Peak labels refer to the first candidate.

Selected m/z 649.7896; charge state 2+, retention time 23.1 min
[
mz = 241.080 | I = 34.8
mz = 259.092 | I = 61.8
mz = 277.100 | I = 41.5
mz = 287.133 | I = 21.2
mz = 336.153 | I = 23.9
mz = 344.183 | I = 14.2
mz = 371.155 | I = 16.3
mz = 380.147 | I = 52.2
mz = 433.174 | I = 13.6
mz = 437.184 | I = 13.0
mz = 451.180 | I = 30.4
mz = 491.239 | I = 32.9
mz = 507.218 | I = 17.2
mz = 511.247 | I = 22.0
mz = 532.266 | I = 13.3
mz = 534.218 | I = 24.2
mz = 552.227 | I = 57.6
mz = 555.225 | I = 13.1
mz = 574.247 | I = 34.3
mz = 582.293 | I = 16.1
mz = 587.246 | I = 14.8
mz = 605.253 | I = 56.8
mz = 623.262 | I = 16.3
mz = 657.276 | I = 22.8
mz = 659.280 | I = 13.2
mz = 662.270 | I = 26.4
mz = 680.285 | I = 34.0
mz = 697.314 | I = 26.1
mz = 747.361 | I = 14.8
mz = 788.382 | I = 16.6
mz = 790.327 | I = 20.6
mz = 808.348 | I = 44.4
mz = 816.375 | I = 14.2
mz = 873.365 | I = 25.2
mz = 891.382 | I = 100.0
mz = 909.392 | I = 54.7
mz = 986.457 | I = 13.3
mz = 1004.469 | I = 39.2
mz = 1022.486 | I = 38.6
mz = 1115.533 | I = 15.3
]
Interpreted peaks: y2 = 277.100, y4 = 491.239, y7 = 747.361, b3 = 336.153, b4 = 451.180, b5 = 552.227, b6 = 623.262, b7 = 680.285, b8 = 808.348, b9 = 909.392, b10 = 1022.486, y2-H2O = 259.092, y6-NH3 = 659.280, b4-H2O = 433.174, b5-H2O = 534.218, b6-H2O = 605.253, b7-H2O = 662.270, b8-H2O = 790.327, b9-H2O = 891.382, b10-H2O = 1004.469, GQT internal = 287.133
Proposed sequence: AYTDTAGQTLEE
Probability: 0.99
Modified residues: none | Theoretical neutral mass: 1297.5674 Da | Mass error: -2.1 ppm | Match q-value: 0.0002 | Protein: DUF883 domain-containing protein (CCNA_03674, A0A0H3CC69) | Location: 64-75 | Protein's organism: Caulobacter vibrioides | Termini: one end was not made by the enzyme

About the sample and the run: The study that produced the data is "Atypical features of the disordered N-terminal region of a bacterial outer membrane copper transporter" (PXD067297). Derived from Caulobacter vibrioides NA1000. Sample details: strain: NA1000; medium: PYE. The peptides come from proteins digested with trypsin. The measurements were made on timsTOF Pro.